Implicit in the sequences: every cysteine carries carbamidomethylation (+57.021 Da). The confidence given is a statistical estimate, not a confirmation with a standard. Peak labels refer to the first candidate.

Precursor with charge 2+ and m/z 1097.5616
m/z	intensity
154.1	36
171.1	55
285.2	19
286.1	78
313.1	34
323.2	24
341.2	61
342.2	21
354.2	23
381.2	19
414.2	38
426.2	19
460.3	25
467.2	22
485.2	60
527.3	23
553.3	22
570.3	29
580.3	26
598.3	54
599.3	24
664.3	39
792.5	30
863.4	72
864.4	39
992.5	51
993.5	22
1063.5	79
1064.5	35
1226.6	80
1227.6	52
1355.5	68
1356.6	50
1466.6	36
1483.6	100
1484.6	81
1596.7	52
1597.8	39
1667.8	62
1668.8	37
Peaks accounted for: 1483.6 y13 | 1484.6 y13 isotope | 1226.6 y11 | 1063.5 y10 | 286.1 b3 | 863.4 y8 | 1355.5 y12 | 1667.8 y15 | 171.1 b2 | 598.3 b7 | 1596.7 y14 | 1227.6 y11 isotope | 992.5 y9 | 1356.6 y12 isotope | 864.4 y8 isotope | 664.3 y6 | 1597.8 y14 isotope | 1668.8 y15 isotope | 1064.5 y10 isotope | 792.5 y7 | 570.3 a7 | 580.3 b7-H2O | 460.3 y4 | 599.3 b7 isotope | 527.3 b6 | 993.5 y9 isotope | 381.2 b4-H2O
Proposed sequence: IGDIGAAIQEYAEAQGFSVVR
Match probability: 99%
PTMs: none
Formula: C97H152N26O32
Intensity explained: 76%
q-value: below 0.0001
Measured neutral mass: 2193.109 Da
Residues whose order the peaks leave open: I1-G2, I4-A6, G16-F17, S18-R21

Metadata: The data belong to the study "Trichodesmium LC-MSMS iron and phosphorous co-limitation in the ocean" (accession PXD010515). The origin of the sample is Trichodesmium erythraeum IMS101. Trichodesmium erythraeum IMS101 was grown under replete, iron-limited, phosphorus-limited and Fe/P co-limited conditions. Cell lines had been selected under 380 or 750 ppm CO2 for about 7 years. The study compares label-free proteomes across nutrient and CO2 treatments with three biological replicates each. Conditions of this sample: strain: IMS101. Peptides were generated by digestion with trypsin. Source instrument: Orbitrap Fusion. Fragment tolerance: 0.5 m/z.